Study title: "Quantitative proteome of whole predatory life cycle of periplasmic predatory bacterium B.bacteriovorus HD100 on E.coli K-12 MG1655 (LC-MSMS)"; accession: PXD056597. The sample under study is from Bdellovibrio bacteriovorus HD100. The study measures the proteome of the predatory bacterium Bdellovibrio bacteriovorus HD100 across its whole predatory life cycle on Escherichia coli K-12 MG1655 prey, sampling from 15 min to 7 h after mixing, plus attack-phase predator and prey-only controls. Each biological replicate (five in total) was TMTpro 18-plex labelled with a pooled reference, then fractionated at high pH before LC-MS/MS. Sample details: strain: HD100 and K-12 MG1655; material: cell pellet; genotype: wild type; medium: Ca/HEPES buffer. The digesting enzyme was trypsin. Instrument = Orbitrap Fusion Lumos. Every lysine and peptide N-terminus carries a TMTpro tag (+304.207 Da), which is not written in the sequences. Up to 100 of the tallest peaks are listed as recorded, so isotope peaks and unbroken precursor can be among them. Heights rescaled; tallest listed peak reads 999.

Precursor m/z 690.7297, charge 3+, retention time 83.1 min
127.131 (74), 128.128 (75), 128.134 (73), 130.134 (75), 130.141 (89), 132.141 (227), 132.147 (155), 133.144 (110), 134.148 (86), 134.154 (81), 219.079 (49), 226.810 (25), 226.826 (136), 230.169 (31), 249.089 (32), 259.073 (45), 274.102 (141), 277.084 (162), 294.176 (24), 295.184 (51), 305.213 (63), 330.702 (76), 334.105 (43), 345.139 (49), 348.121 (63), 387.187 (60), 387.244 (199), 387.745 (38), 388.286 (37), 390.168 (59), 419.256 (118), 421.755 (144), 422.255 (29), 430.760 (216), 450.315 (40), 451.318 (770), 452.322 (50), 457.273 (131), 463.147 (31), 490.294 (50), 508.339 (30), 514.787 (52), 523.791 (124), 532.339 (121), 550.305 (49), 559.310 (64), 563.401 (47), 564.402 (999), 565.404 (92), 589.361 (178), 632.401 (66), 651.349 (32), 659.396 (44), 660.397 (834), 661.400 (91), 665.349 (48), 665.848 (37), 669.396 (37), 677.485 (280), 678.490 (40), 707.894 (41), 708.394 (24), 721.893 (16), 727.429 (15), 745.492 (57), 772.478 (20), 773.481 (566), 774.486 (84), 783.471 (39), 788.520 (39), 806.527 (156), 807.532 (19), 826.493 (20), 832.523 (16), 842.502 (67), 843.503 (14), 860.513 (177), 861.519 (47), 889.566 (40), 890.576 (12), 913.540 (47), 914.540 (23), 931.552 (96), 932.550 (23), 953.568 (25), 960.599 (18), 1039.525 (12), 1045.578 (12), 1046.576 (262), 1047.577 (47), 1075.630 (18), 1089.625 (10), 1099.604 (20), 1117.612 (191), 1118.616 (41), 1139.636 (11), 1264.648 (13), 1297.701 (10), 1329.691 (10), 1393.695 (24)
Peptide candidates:
- NIGAISADAM(ox)EILK (99%)
PTMs: oxidation on M10 | Molecular formula: C78[13C]14H158N18[15N]4O28S | Calculated monoisotopic mass: 2069.1688 Da | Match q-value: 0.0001 | From protein: Regulator protein pilR (pilR, Q6MMW0) | Position in protein: 339-352 | Neutral mass: 2069.167 Da | Order not shown by the fragments: none
Fragment annotation: {"451.318": "y1", "564.402": "y2", "677.485": "y3", "806.527": "y4", "953.568": "y5", "1139.636": "y7", "1297.701": "y9", "419.256": "b1", "532.339": "b2", "589.361": "b3", "660.397": "b4", "773.481": "b5", "860.513": "b6", "931.552": "b7", "1046.576": "b8", "1117.612": "b9", "1264.648": "b10", "1393.695": "b11", "788.520": "y4-H2O", "889.566": "y5-CH4SO", "960.599": "y6-CH4SO", "1075.630": "y7-CH4SO", "842.502": "b6-H2O", "913.540": "b7-H2O", "1099.604": "b9-H2O", "1329.691": "b11-CH4SO", "632.401": "a4", "832.523": "a6", "1089.625": "a9", "669.396": "parent-CH4SO+++", "219.079": "internal AM(ox)", "249.089": "internal M(ox)E-CO", "259.073": "internal M(ox)E-H2O", "274.102": "internal SAD", "277.084": "internal M(ox)E", "334.105": "internal DAM(ox)", "345.139": "internal SADA", "348.121": "internal AM(ox)E", "387.187": "internal ISAD", "390.168": "internal M(ox)EI", "463.147": "internal DAM(ox)E", "305.213": "cleaved tag", "127.131": "tag reporter", "128.128": "tag reporter", "128.134": "tag reporter", "130.134": "tag reporter", "130.141": "tag reporter", "132.141": "tag reporter", "132.147": "tag reporter", "133.144": "tag reporter", "134.148": "tag reporter", "134.154": "tag reporter", "452.322": "y1 M+1", "565.404": "y2 M+1", "661.400": "b4 M+1", "678.490": "y3 M+1", "774.486": "b5 M+1", "807.532": "y4 M+1", "843.503": "b6-H2O M+1", "861.519": "b6 M+1", "890.576": "y5-CH4SO M+1", "914.540": "b7-H2O M+1", "932.550": "b7 M+1", "1047.577": "b8 M+1", "1118.616": "b9 M+1"}